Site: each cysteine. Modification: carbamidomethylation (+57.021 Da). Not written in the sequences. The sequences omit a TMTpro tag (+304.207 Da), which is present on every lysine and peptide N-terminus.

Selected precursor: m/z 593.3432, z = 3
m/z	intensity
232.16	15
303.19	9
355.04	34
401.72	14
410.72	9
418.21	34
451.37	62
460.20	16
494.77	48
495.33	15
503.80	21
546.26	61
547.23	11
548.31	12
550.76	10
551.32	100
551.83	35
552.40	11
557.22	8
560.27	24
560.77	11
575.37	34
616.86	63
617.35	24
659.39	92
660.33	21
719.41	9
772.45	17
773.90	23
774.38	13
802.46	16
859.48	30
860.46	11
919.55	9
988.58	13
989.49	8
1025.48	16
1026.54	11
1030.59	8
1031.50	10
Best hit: MLGLTVSLIQDAGR [99%]
Modifications: only the fixed ones
Formula: C71[13C]7H137N19[15N]2O23S
Calculated mass: 1777.0092 Da
Mass error: -0.8 ppm
Share of listed intensity explained: 64%
Bond coverage: 8 of 13
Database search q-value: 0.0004
Source protein: Peptidyl-tRNA hydrolase 2, mitochondrial (PTRH2, Q9Y3E5)
Protein positions: 135-148
Fragment annotation:
232.16	15	y2+
303.19	9	y3+
355.04	34	n/a
401.72	14	n/a
410.72	9	n/a
418.21	34	y4+
451.37	62	n/a
460.20	16	n/a
494.77	48	b7-H2O++
495.33	15	n/a
503.80	21	b7++
546.26	61	y5+
547.23	11	y5+ iso1
548.31	12	n/a
550.76	10	n/a
551.32	100	b8-H2O++
551.83	35	n/a
552.40	11	n/a
557.22	8	n/a
560.27	24	b8++
560.77	11	n/a
575.37	34	n/a
616.86	63	b9++
617.35	24	n/a
659.39	92	y6+
660.33	21	y6+ iso1
719.41	9	b4+
772.45	17	y7+
773.90	23	b12++
774.38	13	n/a
802.46	16	b5-H2O+ or b13++
859.48	30	y8+
860.46	11	y8+ iso1
919.55	9	b6+
988.58	13	b7-H2O+
989.49	8	b7-H2O+ iso1
1025.48	16	n/a
1026.54	11	n/a
1030.59	8	n/a
1031.50	10	n/a

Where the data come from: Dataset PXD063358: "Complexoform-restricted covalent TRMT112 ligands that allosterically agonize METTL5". Organism of origin: Homo sapiens. Chemical proteomic (activity-based protein profiling) study of bicyclopyrrolidine acrylamide stereoprobes to find proteins they engage stereoselectively in human cancer cells, leading to a TRMT112 ligand that acts only in the METTL5 complex. These runs are fractions of one TMT multiplex from protein-directed ABPP in Ramos cells pretreated with non-alkyne competitors or DMSO and then with stereomatched alkyne probes. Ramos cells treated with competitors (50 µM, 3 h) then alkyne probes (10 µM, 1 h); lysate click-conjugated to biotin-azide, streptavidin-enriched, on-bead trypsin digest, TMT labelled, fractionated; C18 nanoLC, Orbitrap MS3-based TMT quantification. Conditions of this sample: strain: Ramos; material: cells; extract: streptavidin enrichment of probe-labelled proteins (protein-directed ABPP); method: TMT multiplex, MS3, Orbitrap; multiplexed conditions: DMSO or competitors FWG-1A, FWG-1B, FWG-2A, FWG-2B (50 µM, 3 h) followed by alkyne probes FWG-3A, FWG-3B, FWG-4A, FWG-4B (10 µM, 1 h); fraction: 01. Digestion of the proteins employed trypsin. Peptide fragmentation: CID. The fragment scans are low resolution (about ±0.5 m/z).